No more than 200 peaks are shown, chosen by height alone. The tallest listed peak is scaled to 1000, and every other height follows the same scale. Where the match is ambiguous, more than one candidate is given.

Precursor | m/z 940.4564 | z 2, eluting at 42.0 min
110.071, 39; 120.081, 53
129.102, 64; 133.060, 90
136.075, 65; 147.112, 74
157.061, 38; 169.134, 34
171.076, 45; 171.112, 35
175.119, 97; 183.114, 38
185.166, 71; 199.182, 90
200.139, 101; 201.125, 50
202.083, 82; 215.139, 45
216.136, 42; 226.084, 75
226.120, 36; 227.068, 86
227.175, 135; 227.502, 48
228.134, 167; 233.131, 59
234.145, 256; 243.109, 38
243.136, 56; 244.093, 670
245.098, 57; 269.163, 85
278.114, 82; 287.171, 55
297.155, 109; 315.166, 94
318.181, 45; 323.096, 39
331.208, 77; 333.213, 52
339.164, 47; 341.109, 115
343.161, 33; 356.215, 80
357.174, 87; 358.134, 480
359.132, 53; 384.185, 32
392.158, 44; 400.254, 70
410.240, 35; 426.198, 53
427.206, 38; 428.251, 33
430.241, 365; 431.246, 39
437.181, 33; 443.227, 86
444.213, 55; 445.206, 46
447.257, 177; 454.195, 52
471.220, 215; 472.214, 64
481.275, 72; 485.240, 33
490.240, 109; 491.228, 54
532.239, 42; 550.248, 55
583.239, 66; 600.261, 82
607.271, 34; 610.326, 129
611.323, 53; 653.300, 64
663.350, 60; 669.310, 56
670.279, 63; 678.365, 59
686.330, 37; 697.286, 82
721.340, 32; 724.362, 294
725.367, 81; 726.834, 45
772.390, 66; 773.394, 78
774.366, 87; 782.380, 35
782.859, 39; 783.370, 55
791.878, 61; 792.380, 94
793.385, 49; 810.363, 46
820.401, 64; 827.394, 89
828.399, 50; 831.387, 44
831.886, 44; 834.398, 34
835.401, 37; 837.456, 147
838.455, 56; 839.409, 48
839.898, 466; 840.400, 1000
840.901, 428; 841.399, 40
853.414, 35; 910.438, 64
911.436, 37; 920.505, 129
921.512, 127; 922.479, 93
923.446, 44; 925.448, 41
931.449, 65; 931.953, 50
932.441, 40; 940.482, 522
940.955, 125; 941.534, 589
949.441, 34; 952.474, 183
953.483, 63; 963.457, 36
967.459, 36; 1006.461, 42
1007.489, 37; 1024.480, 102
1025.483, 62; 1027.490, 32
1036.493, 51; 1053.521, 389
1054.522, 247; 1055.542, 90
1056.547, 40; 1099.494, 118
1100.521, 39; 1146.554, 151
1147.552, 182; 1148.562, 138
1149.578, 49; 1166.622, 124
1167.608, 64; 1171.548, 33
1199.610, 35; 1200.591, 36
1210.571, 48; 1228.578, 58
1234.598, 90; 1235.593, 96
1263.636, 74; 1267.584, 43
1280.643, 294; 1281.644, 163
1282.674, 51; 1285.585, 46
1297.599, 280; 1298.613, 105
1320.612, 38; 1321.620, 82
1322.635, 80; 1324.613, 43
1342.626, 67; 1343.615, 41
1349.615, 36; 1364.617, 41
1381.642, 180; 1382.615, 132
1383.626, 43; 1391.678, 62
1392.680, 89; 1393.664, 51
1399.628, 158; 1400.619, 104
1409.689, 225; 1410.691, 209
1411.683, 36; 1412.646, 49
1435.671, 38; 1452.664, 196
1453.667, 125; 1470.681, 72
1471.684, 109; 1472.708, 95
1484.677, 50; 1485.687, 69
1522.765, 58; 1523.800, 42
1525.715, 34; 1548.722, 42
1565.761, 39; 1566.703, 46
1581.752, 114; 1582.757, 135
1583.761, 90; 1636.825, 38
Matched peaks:
ion	m/z
y1 +K	147.112
y2 +S	234.145
y3 +V	333.213
y4 +N	447.257
y5 +Y	610.326
y6 +N	724.362
y7 +I	837.456
y8 +D	952.474
y9 +T	1053.521
y10 +L	1166.622
y11 +N	1280.643
y12 +E	1409.689
y13 +L	1522.765
y14 +N	1636.825
b2 +DQ	244.093
b3 +N	358.134
b4 +L	471.220
b5 +E	600.261
b7 +NL	827.394
y1-H2O	129.102
y2-H2O	216.136
y9-NH3	1036.493
y11-NH3	1263.636
y12-H2O	1391.678
y12-NH3	1392.680
b2-H2O	226.084
b2-NH3	227.068
b3-NH3	341.109
b4-NH3	454.195
b5-NH3	583.239
b6-NH3	697.286
b7-NH3	810.363
b8-H2O	910.438
a4	443.227
prec-H2O(2+)	931.449
internal-NLE-H2O	339.164
internal-DIN	343.161
internal-NLE	357.174
internal-NYN	392.158
internal-NYNV	491.228
Imm-Y	136.075
b2 13C	245.098
y5 13C	611.323
y6 13C	725.367
b7 13C	828.399
y7 13C	838.455
b8-H2O 13C	911.436
prec-H2O(2+) 13C	931.953
y8 13C	953.483
y9 13C	1054.522
y11 13C	1281.644
y12 13C	1410.691
y12 13C2	1411.683
Peptide candidates:
  DQNLENLTDINYNVSK: confident
Theoretical neutral mass: 1878.8959 Da
Mass error: +1.2 ppm
Backbone bonds with an ion: 14 of 15
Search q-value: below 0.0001
From protein: Sciellin (SCEL, A0A3Q1LGF4)
Species: Bos taurus
Observed mass: 1878.898 Da
Residues whose order the peaks leave open: D1-Q2

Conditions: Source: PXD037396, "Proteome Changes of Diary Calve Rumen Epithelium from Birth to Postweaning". Taxon: Bos taurus. Digestion: trypsin. Peptides were fragmented with HCD and the spectra were recorded on Q Exactive HF.